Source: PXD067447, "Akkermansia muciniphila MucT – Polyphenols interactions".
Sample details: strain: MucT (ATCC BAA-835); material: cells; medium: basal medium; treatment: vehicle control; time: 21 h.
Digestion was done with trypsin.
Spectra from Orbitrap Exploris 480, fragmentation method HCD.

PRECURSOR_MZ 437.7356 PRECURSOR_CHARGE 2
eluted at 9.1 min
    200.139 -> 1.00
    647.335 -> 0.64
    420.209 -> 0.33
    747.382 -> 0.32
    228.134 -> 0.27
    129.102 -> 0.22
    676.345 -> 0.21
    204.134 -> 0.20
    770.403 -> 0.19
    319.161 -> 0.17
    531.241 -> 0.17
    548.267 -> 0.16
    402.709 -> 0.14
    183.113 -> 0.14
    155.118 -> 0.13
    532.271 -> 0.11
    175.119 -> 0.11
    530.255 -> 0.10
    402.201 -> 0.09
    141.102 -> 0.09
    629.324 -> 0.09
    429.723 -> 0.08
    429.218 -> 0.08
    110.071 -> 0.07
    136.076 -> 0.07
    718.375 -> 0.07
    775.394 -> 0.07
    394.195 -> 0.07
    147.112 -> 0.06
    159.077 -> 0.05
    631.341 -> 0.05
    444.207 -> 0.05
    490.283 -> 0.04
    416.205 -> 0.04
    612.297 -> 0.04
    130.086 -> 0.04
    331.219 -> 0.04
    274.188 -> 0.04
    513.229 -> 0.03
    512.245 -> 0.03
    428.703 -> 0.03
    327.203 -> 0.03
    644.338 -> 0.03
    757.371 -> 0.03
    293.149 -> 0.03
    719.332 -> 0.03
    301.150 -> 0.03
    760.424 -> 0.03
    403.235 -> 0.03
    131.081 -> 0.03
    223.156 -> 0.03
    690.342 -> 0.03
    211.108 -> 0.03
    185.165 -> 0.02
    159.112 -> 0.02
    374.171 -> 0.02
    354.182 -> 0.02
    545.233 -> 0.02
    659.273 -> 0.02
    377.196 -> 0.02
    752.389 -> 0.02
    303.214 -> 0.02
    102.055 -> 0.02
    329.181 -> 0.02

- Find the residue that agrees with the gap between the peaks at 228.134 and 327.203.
  A residue mass of 99.068, that of valine (V), matches the observed gap of 99.069.

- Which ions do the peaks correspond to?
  {"147.112": "y1 +K", "204.134": "y2 +G", "319.161": "y3 +N(+0.98)", "420.209": "y4 +T", "548.267": "y5 +Q", "647.335": "y6 +V", "760.424": "y7 +I", "228.134": "b2 +NI", "327.203": "b3 +V", "129.102": "y1-H2O", "130.086": "y1-NH3", "301.150": "y3-H2O", "402.201": "y4-H2O", "530.255": "y5-H2O", "531.241": "y5-NH3", "629.324": "y6-H2O", "211.108": "b2-NH3", "200.139": "a2", "429.218": "precursor-NH3 2+", "329.181": "internal-VQT", "444.207": "internal-VQTN(+0.98)", "429.723": "precursor-NH3 2+ iso1"}

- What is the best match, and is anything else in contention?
  * NIVQTN(+0.98)GK (99%)